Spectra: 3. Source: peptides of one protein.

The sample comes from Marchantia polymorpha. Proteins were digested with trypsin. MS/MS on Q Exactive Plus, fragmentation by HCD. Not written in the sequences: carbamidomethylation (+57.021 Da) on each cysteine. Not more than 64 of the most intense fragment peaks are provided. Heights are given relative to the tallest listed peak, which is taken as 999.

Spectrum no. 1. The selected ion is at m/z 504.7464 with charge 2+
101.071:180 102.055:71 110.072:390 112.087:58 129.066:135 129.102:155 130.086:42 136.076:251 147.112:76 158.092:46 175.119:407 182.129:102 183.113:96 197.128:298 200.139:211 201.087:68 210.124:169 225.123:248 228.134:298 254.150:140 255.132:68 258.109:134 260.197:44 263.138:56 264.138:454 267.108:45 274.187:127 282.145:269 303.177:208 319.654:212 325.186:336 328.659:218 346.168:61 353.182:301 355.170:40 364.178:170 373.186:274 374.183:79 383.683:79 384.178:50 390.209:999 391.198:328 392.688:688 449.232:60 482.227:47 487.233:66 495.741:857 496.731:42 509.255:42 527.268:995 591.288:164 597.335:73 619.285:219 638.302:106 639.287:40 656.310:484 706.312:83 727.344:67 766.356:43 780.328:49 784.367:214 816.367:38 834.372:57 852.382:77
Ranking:
#1 [Gln->pyro-Glu]-QLGAEHSQR: very strong, 99%
Annotated peaks:
101.071 180 Q immonium
102.055 71 E immonium
110.072 390 H immonium
112.087 58 R-NH3 immonium
129.066 135 internal GA
129.102 155 ?
130.086 42 ?
136.076 251 ?
147.112 76 ?
158.092 46 y1-NH3+
175.119 407 y1+
182.129 102 ?
183.113 96 ?
197.128 298 a2+
200.139 211 ?
201.087 68 internal AE
210.124 169 ?
225.123 248 b2+
228.134 298 ?
254.150 140 a3+
255.132 68 y4-H2O++
258.109 134 internal GAE
260.197 44 ?
263.138 56 ?
264.138 454 y4++
267.108 45 internal EH
274.187 127 ?
282.145 269 b3+
303.177 208 y2+
319.654 212 y5-H2O++
325.186 336 a4+
328.659 218 y5++
346.168 61 ?
353.182 301 b4+
355.170 40 y6-H2O++
364.178 170 y6++
373.186 274 y3-NH3+
374.183 79 ?
383.683 79 y7-H2O++
384.178 50 y7-NH3++
390.209 999 y3+
391.198 328 ?
392.688 688 y7++
449.232 60 y8++
482.227 47 b5+
487.233 66 ?
495.741 857 precursor-H2O++
496.731 42 ?
509.255 42 y4-H2O+
527.268 995 y4+
591.288 164 a6+
597.335 73 ?
619.285 219 b6+
638.302 106 y5-H2O+
639.287 40 y5-NH3+
656.310 484 y5+
706.312 83 b7+
727.344 67 y6+
766.356 43 y7-H2O+
780.328 49 ?
784.367 214 y7+
816.367 38 b8-H2O+
834.372 57 b8+
852.382 77 ?

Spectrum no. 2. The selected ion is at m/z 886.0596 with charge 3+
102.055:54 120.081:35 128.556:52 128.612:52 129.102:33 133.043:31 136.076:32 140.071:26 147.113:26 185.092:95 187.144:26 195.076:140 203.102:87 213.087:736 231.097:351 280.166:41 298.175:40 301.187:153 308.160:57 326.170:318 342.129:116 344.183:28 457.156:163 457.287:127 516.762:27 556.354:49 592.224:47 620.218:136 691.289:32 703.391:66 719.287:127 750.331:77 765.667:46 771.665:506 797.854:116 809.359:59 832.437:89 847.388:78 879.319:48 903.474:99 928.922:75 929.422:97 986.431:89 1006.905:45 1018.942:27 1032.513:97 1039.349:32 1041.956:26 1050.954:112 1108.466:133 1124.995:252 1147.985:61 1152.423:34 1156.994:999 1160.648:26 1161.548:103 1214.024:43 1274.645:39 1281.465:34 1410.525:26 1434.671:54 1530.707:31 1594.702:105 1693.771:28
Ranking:
#1 ETIPDEDYVCCLEEAEM[Oxidation]VRPGK: very strong, 99%
Annotated peaks:
102.055 54 a1+
120.081 35 ?
128.556 52 ?
128.612 52 ?
129.102 33 y1-H2O+
133.043 31 C(cam) immonium
136.076 32 Y immonium
140.071 26 ?
147.113 26 y1+
185.092 95 ?
187.144 26 ?
195.076 140 ?
203.102 87 a2+
213.087 736 b2-H2O+
231.097 351 b2+
280.166 41 ?
298.175 40 ?
301.187 153 y3+
308.160 57 ?
326.170 318 b3-H2O+
342.129 116 internal PDE
344.183 28 b3+
457.156 163 internal PDED
457.287 127 y4+
516.762 27 y9++
556.354 49 y5+
592.224 47 ?
620.218 136 internal PDEDY
691.289 32 ?
703.391 66 y6+
719.287 127 internal PDEDYV
750.331 77 ?
765.667 46 ?
771.665 506 y19+++
797.854 116 y13++
809.359 59 y20+++
832.437 89 y7+
847.388 78 y14++
879.319 48 ?
903.474 99 y8+
928.922 75 y15++
929.422 97 y15++ isotope
986.431 89 y16++
1006.905 45 ?
1018.942 27 ?
1032.513 97 y9+
1039.349 32 ?
1041.956 26 y17-H2O++
1050.954 112 y17++
1108.466 133 y18++
1124.995 252 y19-CH4SO++
1147.985 61 y19-H2O++
1152.423 34 ?
1156.994 999 y19++
1160.648 26 ?
1161.548 103 y10+
1214.024 43 ?
1274.645 39 y11+
1281.465 34 ?
1410.525 26 ?
1434.671 54 y12+
1530.707 31 y13-CH4SO+
1594.702 105 y13+
1693.771 28 y14+

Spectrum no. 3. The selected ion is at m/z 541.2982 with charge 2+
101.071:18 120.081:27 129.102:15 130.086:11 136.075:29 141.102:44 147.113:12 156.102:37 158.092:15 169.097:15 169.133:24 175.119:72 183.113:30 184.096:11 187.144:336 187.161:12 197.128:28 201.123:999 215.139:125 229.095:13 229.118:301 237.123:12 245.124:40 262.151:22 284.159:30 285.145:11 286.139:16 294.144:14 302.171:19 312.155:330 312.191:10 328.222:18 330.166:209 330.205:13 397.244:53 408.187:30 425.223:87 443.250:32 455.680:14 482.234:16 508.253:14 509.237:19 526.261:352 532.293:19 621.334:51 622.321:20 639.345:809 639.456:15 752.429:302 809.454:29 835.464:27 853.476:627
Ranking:
#1 DITILTYSR: very strong, 99%
Annotated peaks:
101.071 18 ?
120.081 27 ?
129.102 15 ?
130.086 11 ?
136.075 29 Y immonium
141.102 44 ?
147.113 12 ?
156.102 37 ?
158.092 15 y1-NH3+
169.097 15 ?
169.133 24 ?
175.119 72 y1+
183.113 30 ?
184.096 11 ?
187.144 336 internal IT-CO
187.161 12 ?
197.128 28 internal IT-H2O
201.123 999 a2+
215.139 125 internal IT
229.095 13 ?
229.118 301 b2+
237.123 12 ?
245.124 40 y2-NH3+
262.151 22 y2+
284.159 30 ?
285.145 11 ?
286.139 16 ?
294.144 14 ?
302.171 19 a3+
312.155 330 b3-H2O+
312.191 10 ?
328.222 18 internal ITI
330.166 209 b3+
330.205 13 ?
397.244 53 ?
408.187 30 y3-NH3+
425.223 87 ?
443.250 32 b4+
455.680 14 ?
482.234 16 ?
508.253 14 y4-H2O+
509.237 19 y4-NH3+
526.261 352 y4+
532.293 19 precursor-H2O++
621.334 51 y5-H2O+
622.321 20 y5-NH3+
639.345 809 y5+
639.456 15 ?
752.429 302 y6+
809.454 29 ?
835.464 27 y7-H2O+
853.476 627 y7+

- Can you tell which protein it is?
  pyruvate dehydrogenase (acetyl-transferring) (AXG93_1112s1030, A0A176WAH0).

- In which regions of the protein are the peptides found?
  QLGAEHSQR (214-222), ETIPDEDYVCCLEEAEMVRPGK (271-292), DITILTYSR (293-301).

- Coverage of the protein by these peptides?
  Residues covered: 40; residues in the protein: 415; coverage: 10%.